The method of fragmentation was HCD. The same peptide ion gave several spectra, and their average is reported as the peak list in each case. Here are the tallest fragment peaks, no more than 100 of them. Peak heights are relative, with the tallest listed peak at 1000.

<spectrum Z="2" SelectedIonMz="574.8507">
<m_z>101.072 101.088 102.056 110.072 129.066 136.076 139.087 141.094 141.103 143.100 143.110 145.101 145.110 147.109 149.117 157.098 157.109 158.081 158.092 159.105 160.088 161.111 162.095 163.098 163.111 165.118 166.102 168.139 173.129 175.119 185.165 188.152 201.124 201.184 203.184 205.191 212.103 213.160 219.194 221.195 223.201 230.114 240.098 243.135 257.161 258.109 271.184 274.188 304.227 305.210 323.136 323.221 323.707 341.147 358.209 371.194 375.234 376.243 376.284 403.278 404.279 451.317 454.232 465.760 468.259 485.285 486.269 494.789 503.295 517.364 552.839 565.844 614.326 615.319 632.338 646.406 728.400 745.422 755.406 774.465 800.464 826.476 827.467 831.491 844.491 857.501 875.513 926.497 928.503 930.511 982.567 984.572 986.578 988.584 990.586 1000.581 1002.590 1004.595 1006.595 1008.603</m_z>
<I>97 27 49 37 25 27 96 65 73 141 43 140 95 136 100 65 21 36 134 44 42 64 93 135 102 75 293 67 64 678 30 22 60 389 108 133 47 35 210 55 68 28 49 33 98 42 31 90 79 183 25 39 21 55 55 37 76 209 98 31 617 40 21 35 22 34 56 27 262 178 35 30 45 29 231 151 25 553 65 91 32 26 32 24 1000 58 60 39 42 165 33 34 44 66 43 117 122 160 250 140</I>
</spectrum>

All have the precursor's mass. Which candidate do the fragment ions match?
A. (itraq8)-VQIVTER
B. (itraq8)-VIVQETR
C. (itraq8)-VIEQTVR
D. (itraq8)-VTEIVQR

Answer: C, (itraq8)-VIEQTVR.

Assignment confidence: almost certain
Fragment annotation: 101.072 is imm. Q, 102.056 is imm. E, 157.109 is y1-18, 158.092 is y1-17, 175.119 is y1, 257.161 is y2-17, 274.188 is y2, 305.210 is tag ion, 358.209 is y3-17, 371.194 is internal IEQ, 375.234 is y3, 376.284 is a1, 404.279 is b1, 485.285 is y4-18, 486.269 is y4-17, 503.295 is y4, 517.364 is b2, 565.844 is precursor-18(2+), 614.326 is y5-18, 615.319 is y5-17, 632.338 is y5, 646.406 is b3, 728.400 is y6-17, 745.422 is y6, 774.465 is b4, 857.501 is b5-18, 875.513 is b5